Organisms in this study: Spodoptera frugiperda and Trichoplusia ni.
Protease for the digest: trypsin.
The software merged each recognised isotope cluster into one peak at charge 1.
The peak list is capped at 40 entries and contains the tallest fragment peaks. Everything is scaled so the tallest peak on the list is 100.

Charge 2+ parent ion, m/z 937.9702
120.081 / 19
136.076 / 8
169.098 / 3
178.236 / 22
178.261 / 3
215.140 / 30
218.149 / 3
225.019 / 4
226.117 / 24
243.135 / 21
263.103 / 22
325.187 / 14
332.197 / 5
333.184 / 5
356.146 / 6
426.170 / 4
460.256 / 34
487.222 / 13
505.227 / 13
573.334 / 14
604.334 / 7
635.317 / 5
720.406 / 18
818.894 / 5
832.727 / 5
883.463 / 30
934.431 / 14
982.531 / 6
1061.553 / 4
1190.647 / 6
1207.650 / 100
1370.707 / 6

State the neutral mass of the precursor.
It comes to 1873.926 Da, via (m/z − 1.00728) × 2.

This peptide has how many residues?
The peptide is 16 residues long.

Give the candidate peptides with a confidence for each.
EIFDYPQVYFIGANAK
Confidence: 99%
Competing matches: none

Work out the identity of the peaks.
m/z 120.08: F immonium
m/z 136.08: Y immonium
m/z 215.14: a2
m/z 218.15: y2
m/z 226.12: int PQ
m/z 243.14: b2
m/z 263.10: int FD
m/z 325.19: int PQV
m/z 332.20: y3
m/z 460.26: y5
m/z 487.22: b4-H2O
m/z 505.23: b4
m/z 573.33: y6
m/z 604.33: y11(2+)
m/z 635.32: int PQVYF
m/z 720.41: y7
m/z 883.46: y8
m/z 982.53: y9
m/z 1207.65: y11
m/z 1370.71: y12

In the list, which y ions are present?
y2, y3, y5, y6, y7, y8, y9, y11 and y12.

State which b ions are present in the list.
b2 and b4.